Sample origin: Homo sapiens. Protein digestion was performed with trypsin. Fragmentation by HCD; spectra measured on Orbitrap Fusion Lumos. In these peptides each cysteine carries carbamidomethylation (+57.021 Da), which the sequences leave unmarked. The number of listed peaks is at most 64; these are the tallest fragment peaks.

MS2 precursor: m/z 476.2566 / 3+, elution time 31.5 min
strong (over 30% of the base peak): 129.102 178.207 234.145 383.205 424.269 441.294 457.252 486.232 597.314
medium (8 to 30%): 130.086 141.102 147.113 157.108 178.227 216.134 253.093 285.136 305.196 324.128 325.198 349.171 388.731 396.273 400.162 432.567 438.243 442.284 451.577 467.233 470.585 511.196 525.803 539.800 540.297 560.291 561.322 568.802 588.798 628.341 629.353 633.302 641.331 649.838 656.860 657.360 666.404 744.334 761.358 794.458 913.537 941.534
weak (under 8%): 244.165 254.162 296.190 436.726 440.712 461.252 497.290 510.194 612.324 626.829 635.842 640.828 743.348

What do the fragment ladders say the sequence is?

Precursor: m/z 476.2566; charge: 3+; neutral mass: 1425.748 Da.

y series, C-terminal end first, starting from the mass of water plus a proton (19.018):
y1 147.113: +128.095 = K
y2 234.145: +87.032 = S
y3 349.171: +115.026 = D
y4 486.232: +137.061 = H
y5 633.302: +147.070 = F
y6 761.358: +128.056 = Q
Step from the final y ion to the whole peptide (MH+): 665.40 = unidentified residues

Reading from the N-terminal end, the b series starts at a proton (1.007):
b2 254.162: +253.155 = tentatively P + R, order unknown
b3 325.198: +71.036 = A
b4 424.269: +99.071 = V
b ion 666.404: +242.135 = tentatively E + L/I, or K + N, order unknown
b ion 794.458: +128.054 = Q
b ion 941.534: +147.076 = F

Result: <253.155>AV<242.135>QFHDSK, incomplete where a mass is shown.

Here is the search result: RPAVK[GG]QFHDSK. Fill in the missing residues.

253.155 = RP (calculated 253.154)
242.135 = K[GG] (calculated 242.138)
The peptide's calculated mass is 1425.748 Da.

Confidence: near certain
Labelled peaks:
m/z 129.102: y1-18
m/z 130.086: y1-17
m/z 147.113: y1
m/z 216.134: y2-18
m/z 234.145: y2
m/z 253.093: internal-HD
m/z 254.162: b2
m/z 285.136: internal-FH
m/z 325.198: b3
m/z 349.171: y3
m/z 388.731: b6-18^2
m/z 396.273: a4
m/z 400.162: internal-FHD
m/z 424.269: b4
m/z 470.585: precursor-17^3
m/z 486.232: y4
m/z 539.800: b8^2
m/z 588.798: b9-17^2
m/z 597.314: b9^2
m/z 626.829: y10-18^2
m/z 633.302: y5
m/z 640.828: b10^2
m/z 641.331: b10^2 M+1
m/z 666.404: b5
m/z 743.348: y6-18
m/z 744.334: y6-17
m/z 761.358: y6
m/z 794.458: b6
m/z 913.537: a7
m/z 941.534: b7